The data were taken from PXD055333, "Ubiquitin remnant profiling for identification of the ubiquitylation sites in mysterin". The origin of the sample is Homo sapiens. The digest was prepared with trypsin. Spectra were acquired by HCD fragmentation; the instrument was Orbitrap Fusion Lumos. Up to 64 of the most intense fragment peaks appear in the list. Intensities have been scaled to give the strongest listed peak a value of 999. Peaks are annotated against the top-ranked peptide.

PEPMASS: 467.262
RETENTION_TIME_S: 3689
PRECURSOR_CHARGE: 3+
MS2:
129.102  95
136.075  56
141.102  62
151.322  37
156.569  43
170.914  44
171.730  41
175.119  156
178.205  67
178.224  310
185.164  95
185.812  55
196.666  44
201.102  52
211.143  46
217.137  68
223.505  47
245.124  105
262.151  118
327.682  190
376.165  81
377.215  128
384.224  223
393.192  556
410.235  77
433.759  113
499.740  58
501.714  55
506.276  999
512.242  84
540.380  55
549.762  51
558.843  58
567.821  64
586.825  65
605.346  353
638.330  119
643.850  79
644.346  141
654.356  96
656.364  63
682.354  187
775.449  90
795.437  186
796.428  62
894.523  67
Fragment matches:
  175.119 y1
  262.151 y2
  393.192 y3
  506.276 y4
  605.346 y5
  775.449 y7
  643.850 y11++
  211.143 b2
  682.354 b6
  795.437 b7
  245.124 y2-NH3
  376.165 y3-NH3
  654.356 a6
Sequence: LPGDK(gg)GLVLMSR
Probability correct: 99%
PTMs: a diglycine remnant of ubiquitin on K5 | Formula: C60H106N18O18S | Calculated monoisotopic mass: 1398.7653 Da | Intensity explained: 52% | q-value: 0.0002 | Organism: Homo sapiens | Precursor neutral mass: 1398.764 Da | Order taken from the database: G3-K5